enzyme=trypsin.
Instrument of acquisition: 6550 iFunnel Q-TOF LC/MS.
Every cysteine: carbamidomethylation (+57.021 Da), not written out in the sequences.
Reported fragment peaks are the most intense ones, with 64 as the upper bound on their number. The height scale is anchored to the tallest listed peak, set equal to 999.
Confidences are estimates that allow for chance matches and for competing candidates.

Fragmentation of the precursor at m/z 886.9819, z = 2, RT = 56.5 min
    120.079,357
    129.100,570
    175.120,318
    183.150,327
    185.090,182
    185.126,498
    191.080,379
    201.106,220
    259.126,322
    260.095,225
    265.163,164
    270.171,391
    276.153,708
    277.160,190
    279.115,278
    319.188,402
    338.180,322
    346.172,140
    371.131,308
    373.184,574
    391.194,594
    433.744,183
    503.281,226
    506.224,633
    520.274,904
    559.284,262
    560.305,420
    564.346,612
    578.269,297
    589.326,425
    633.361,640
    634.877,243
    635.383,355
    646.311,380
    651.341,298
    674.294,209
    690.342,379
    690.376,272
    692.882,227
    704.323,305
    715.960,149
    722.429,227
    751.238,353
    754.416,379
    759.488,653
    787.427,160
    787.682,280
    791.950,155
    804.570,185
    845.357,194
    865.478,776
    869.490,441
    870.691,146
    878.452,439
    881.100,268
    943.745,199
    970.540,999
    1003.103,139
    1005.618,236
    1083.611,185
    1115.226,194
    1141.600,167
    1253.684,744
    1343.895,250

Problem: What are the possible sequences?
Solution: [Carbamyl]-FSLDALITHVLPFEK, probability 0.90

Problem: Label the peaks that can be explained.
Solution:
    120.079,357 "immonium F"
    129.100,570 "y1-H2O+"
    175.120,318 "unassigned"
    183.150,327 "unassigned"
    185.090,182 "unassigned"
    185.126,498 "unassigned"
    191.080,379 "b1+"
    201.106,220 "unassigned"
    259.126,322 "y2-NH3+"
    260.095,225 "unassigned"
    265.163,164 "unassigned"
    270.171,391 "unassigned"
    276.153,708 "y2+"
    277.160,190 "unassigned"
    279.115,278 "unassigned"
    319.188,402 "unassigned"
    338.180,322 "int(THV)"
    346.172,140 "unassigned"
    371.131,308 "unassigned"
    373.184,574 "b3-H2O+"
    391.194,594 "b3+"
    433.744,183 "unassigned"
    503.281,226 "unassigned"
    506.224,633 "b4+"
    520.274,904 "y4+"
    559.284,262 "unassigned"
    560.305,420 "unassigned"
    564.346,612 "unassigned"
    578.269,297 "unassigned"
    589.326,425 "unassigned"
    633.361,640 "y5+"
    634.877,243 "unassigned"
    635.383,355 "unassigned"
    646.311,380 "unassigned"
    651.341,298 "unassigned"
    674.294,209 "unassigned"
    690.342,379 "b6+"
    690.376,272 "unassigned"
    692.882,227 "unassigned"
    704.323,305 "unassigned"
    715.960,149 "unassigned"
    722.429,227 "unassigned"
    751.238,353 "unassigned"
    754.416,379 "unassigned"
    759.488,653 "unassigned"
    787.427,160 "unassigned"
    787.682,280 "unassigned"
    791.950,155 "y14++"
    804.570,185 "unassigned"
    845.357,194 "unassigned"
    865.478,776 "unassigned"
    869.490,441 "y7+"
    870.691,146 "unassigned"
    878.452,439 "p-NH3++"
    881.100,268 "unassigned"
    943.745,199 "unassigned"
    970.540,999 "y8+"
    1003.103,139 "unassigned"
    1005.618,236 "unassigned"
    1083.611,185 "y9+"
    1115.226,194 "unassigned"
    1141.600,167 "unassigned"
    1253.684,744 "b11+"
    1343.895,250 "unassigned"

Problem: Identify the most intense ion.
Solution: The identity of the m/z 970.540 peak is y8+: the last 8 residues (THVLPFEK), charge 1+.

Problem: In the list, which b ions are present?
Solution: b1, b3, b4, b6 and b11.

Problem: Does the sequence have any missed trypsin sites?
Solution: None.